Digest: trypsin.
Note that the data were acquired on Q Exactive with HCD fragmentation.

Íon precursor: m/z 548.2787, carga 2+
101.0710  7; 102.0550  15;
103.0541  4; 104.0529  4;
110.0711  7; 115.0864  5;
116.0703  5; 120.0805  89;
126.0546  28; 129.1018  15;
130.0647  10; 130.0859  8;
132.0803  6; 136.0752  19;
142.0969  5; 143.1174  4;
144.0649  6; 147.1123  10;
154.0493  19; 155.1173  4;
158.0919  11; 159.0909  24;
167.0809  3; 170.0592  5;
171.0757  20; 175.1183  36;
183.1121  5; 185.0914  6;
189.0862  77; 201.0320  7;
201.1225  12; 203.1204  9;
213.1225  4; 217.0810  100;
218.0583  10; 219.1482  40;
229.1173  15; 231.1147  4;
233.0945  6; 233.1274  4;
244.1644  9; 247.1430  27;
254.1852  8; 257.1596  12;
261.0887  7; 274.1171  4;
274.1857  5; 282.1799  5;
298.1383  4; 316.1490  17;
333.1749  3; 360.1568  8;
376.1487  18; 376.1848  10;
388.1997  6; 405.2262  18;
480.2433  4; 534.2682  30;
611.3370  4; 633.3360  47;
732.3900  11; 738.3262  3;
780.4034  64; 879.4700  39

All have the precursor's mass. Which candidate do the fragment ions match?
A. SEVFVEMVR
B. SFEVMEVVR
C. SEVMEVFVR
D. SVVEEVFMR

Candidate A. Ion types: b and y; matched: 9 for A, 3 for B, 6 for C and 1 for D.

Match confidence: near certain, 99%
Ion assignments: {"102.0550": "E immonium", "104.0529": "M immonium", "120.0805": "F immonium", "158.0919": "y1-NH3", "175.1183": "y1", "189.0862": "a2", "201.1225": "internal EV-CO", "203.1204": "internal MV-CO", "217.0810": "b2", "219.1482": "internal VF-CO", "229.1173": "internal EV", "231.1147": "internal MV", "233.0945": "internal EM-CO", "247.1430": "internal VF", "257.1596": "y2-NH3", "261.0887": "internal EM", "274.1857": "y2", "298.1383": "b3-H2O", "316.1490": "b3", "360.1568": "internal VEM", "376.1848": "internal EVF", "388.1997": "y3-NH3", "405.2262": "y3", "534.2682": "y4", "633.3360": "y5", "780.4034": "y6", "879.4700": "y7"}